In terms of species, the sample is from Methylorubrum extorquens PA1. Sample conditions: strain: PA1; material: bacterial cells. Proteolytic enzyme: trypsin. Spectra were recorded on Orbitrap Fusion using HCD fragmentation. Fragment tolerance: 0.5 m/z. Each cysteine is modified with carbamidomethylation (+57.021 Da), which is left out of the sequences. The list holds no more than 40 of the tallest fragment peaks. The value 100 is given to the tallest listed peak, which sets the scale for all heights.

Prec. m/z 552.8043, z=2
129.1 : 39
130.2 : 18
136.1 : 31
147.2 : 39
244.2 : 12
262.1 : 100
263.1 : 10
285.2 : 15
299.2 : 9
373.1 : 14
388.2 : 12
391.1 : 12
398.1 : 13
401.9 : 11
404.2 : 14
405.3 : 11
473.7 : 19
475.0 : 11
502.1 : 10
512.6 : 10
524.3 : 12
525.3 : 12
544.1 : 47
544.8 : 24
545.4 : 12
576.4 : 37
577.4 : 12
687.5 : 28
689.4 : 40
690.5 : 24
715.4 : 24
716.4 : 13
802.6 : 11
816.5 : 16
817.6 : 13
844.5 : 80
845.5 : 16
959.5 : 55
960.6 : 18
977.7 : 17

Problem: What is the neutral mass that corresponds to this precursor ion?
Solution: Using (m/z − 1.00728) × 2, the mass is 1103.594 Da.

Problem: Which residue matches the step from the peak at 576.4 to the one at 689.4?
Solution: A difference of 113.0 is observed; it matches leucine or isoleucine (L/I), residue mass 113.1.

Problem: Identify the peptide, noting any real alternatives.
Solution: TGGSILGDKTR [firm]

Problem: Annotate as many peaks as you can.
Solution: y3 404.2, y5 576.4, y6 689.4, y7 802.6, y7^2 401.9, b4-H2O 285.2, b5-H2O 398.1, precursor-H2O^2 544.1, y5 13C 577.4

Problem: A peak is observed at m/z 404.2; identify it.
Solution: The ion observed at m/z 404.2 is y3. It represents the last 3 residues (KTR), charge 1+.

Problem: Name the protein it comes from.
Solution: GTPase/ATPase (meaB, Q8RPA0), residues 98 to 108.

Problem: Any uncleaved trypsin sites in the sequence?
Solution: Uncut after K9; total 1.

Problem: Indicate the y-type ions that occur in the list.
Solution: y3, y5, y6 and y7.